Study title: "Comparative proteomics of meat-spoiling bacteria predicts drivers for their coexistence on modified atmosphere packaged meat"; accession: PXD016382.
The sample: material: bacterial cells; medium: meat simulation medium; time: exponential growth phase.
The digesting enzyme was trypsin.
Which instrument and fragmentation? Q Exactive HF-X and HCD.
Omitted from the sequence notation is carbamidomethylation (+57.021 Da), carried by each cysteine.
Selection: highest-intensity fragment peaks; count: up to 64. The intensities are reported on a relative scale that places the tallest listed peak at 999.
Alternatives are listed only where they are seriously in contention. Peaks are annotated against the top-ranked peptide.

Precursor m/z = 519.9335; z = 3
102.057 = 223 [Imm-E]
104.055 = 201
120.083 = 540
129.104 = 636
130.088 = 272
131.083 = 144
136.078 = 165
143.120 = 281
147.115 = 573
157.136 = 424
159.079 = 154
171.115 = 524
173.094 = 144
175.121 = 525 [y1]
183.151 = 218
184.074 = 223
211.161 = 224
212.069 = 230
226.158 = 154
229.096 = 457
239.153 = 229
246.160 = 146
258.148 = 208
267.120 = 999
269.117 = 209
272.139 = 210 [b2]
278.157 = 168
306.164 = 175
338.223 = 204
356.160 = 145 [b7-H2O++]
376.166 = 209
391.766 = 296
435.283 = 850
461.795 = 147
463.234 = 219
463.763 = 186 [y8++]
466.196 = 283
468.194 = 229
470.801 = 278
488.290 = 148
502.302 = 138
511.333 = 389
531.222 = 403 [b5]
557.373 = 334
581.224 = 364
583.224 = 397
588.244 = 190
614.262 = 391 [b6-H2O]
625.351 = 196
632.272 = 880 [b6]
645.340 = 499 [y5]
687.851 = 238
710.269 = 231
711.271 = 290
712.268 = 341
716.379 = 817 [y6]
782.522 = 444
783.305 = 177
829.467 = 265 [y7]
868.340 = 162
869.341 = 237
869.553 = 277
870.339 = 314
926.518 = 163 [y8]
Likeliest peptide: RN[+0.9840]GSDTPLANENIR
How sure: 0.90
Modifications: deamidation on N2 | Chemical formula: C62H104N22O25 | Measured neutral mass: 1556.779 Da